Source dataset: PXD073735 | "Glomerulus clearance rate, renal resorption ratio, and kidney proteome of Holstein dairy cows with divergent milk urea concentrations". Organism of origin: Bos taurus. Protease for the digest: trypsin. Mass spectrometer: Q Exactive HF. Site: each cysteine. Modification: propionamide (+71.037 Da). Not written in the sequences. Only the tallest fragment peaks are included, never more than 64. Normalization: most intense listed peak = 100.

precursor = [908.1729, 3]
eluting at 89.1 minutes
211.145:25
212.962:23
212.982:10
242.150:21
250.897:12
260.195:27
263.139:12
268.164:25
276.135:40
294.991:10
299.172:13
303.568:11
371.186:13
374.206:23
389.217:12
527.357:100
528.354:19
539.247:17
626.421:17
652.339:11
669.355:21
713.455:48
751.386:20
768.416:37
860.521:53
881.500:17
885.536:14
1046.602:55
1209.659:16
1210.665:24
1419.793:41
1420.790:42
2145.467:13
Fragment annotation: 260.20 -> y2 +LK | 527.36 -> y5 +PAV | 626.42 -> y6 +V | 713.46 -> y7 +S | 860.52 -> y8 +F | 1046.60 -> y9 +W | 1209.66 -> y10 +Y | 1419.79 -> y12 +PL | 242.15 -> b2 +LQ | 371.19 -> b3 +E | 669.36 -> b6 +ANL | 768.42 -> b7 +V | 881.50 -> b8 +I | 539.25 -> b5-NH3 | 652.34 -> b6-NH3 | 751.39 -> b7-NH3 | 211.15 -> internal PL | 268.16 -> internal VPA | 276.14 -> internal FQ | 299.17 -> internal ANL | 374.21 -> internal PLY | 389.22 -> internal IFQ | 1420.79 -> y12 isotope
Call: LQEANLVIFQFPLYWFSVPAVLK
Chance of being right: 99%
Precursor error: +1.3 ppm; Bonds covered: 13 of 22; Taxon: Bos taurus; Order taken from the database: L1-Q2, A4-L6, F9-F11, P12-L13, P19-V21, L22-K23